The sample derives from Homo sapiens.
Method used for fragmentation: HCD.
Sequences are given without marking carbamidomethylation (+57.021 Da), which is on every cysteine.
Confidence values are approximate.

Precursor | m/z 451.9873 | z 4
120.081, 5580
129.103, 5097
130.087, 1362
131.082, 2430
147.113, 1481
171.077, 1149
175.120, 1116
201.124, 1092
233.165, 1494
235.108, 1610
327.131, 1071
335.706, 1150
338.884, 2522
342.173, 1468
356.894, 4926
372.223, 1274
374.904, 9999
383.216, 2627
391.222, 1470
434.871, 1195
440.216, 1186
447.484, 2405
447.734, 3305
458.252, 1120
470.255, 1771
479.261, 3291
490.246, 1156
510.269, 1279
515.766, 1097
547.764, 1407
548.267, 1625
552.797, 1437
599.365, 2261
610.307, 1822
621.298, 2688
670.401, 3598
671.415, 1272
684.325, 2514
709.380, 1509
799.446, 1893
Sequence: QSELKDFGTEAARPQK
Est. probability: 99%
Modifications: none
Elemental formula: C77H125N23O27
Monoisotopic mass: 1803.9115 Da
Precursor mass error: +4.7 ppm
Explained intensity: 51%
Cleavages seen: 8 of 15
Protein: Sclerostin (SOST, Q9BQB4)
Position in protein: 176-191
Observed mass: 1803.920 Da
Fragment ions: Imm-F at 120.081, y1-H2O at 129.103, y6 at 670.401, parent-NH3++++ at 447.734, y9++ at 479.261, b6-NH3 at 684.325, parent-H2O++++ at 447.484, y5 at 599.365, y7 at 799.446, y11++ at 610.307, y9-H2O++ at 470.255, y1 at 147.113, y7-H2O++ at 391.222, b6-H2O++ at 342.173, y10++ at 552.797, y1-NH3 at 130.087, y3 at 372.223, b4-H2O at 440.216, y6++ at 335.706, b3-H2O at 327.131